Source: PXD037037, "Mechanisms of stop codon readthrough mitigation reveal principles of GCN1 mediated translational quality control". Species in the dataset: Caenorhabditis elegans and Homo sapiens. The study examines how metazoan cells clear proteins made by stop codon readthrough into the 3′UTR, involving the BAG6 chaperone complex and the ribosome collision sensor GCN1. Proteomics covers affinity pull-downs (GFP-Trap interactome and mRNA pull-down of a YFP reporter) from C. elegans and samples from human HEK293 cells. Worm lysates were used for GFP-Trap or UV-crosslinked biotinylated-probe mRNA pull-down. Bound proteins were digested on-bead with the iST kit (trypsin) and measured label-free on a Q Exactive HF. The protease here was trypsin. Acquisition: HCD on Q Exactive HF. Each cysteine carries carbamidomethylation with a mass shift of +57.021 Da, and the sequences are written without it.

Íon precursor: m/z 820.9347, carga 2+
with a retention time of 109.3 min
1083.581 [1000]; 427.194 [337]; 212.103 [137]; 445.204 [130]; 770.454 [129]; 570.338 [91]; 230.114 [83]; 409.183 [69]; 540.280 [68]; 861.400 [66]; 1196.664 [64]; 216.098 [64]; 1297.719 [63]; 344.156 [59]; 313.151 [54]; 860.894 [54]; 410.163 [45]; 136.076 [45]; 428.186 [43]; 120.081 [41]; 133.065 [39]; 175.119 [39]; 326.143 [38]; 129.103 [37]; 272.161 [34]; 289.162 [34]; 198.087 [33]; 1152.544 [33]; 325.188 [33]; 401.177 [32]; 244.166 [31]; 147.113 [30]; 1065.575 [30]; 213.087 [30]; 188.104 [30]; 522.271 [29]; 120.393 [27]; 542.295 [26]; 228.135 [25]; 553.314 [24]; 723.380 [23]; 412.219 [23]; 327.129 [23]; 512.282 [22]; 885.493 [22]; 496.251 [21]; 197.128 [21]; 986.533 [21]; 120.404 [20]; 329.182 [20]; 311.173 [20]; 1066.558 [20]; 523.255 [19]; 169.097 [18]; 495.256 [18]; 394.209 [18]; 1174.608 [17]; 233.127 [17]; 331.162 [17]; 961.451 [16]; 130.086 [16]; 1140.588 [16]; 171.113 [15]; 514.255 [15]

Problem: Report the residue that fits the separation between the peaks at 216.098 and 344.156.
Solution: Taking the difference yields 128.058, in agreement with glutamine (Q), residue mass 128.059.

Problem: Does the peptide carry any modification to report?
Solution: The answer is no.

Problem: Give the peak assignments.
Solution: y1 = 175.119 | y3 = 289.162 | y6 = 570.338 | y8 = 770.454 | y10 = 986.533 | y11 = 1083.581 | y11++ = 542.295 | y12 = 1196.664 | y13 = 1297.719 | b2 = 216.098 | b3 = 344.156 | b4 = 445.204 | y6-NH3 = 553.314 | y11-H2O = 1065.575 | y11-NH3 = 1066.558 | b2-H2O = 198.087 | b3-H2O = 326.143 | b3-NH3 = 327.129 | b4-H2O = 427.194 | b5-H2O = 540.280 | a2 = 188.104 | int PA = 169.097 | int LG = 171.113 | int TQ-H2O = 212.103 | int LGG = 228.135 | int TQ = 230.114 | int TQT-H2O = 313.151 | int TQT = 331.162 | int PTDSL = 514.255

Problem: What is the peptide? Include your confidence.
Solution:
#1 NTQTIPTDSLPALGGR: 99%

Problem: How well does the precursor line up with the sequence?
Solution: By calculation the m/z is 820.9338, which means an error of +1.2 ppm.

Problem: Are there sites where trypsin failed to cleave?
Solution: No missed sites.